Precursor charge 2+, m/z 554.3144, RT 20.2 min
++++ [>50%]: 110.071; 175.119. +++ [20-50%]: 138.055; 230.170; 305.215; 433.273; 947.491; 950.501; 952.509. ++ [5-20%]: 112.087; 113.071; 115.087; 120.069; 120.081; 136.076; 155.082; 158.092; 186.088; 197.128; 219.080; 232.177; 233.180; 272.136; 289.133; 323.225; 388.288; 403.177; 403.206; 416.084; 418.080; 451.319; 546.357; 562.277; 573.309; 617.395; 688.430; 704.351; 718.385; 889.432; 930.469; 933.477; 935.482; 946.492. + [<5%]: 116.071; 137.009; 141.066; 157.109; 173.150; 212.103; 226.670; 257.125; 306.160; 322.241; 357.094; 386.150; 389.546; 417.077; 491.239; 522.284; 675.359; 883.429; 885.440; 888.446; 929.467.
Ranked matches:
1. [+304.2071]-QIAANMR [0.99]
Mods: a TMTpro tag on the N-terminus; Share of listed intensity explained: 27%; Cleavages seen: 6 of 6; Protein match: ATP-dependent RNA helicase DHX8 (DHX8, Q14562); Location: 520-526; Measured neutral mass: 1106.614 Da; Residues the ladder does not order: none
Peak identities:
mz,ion
175.119,y1
305.215,tag ion
433.273,b1
158.092,y1-NH3
112.087,immonium R-NH3
546.357,b2
617.395,b3
403.177,y3-NH3
688.430,b4
289.133,y2-NH3
562.277,y5
675.359,y6
157.109,y1-H2O
257.125,internal AAN
306.160,y2
491.239,y4

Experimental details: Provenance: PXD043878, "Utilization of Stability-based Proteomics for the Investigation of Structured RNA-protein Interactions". The sample is from Homo sapiens. The sample: strain: LNCaP; material: nuclear lysate. Digestion enzyme: trypsin. Acquisition details: instrument Orbitrap Exploris 480, fragmentation HCD.